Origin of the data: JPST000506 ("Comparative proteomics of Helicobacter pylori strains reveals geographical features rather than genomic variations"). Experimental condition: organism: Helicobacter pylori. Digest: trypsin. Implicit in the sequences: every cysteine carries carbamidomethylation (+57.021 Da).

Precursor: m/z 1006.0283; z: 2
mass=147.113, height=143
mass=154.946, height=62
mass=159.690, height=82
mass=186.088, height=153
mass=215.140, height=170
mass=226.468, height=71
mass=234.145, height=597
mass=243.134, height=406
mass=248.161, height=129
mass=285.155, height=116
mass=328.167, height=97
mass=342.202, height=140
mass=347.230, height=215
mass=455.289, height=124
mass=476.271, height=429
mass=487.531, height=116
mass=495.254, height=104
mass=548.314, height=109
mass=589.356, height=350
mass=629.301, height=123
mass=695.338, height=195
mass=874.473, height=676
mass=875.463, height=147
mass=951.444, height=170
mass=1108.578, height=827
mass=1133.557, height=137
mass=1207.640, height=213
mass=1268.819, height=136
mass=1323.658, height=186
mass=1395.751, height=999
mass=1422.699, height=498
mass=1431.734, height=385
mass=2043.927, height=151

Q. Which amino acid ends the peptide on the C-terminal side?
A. Lysine (K).

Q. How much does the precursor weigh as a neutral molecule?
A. 2010.042 Da, where the mass equals 2 times (m/z − 1.00728).

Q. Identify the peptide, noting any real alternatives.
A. LEISHDANALCVVIEISK 99%

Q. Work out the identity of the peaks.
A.
234.15: y2
1422.70: b13
476.27: y4
243.13: b2
1431.73: y13
589.36: y5
347.23: y3
695.34: b6
1323.66: b12
951.44: b9
215.14: a2
186.09: int. AN
147.11: y1
342.20: int. VIE
455.29: int. VIEI

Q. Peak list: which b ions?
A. b2, b6, b9, b12 and b13.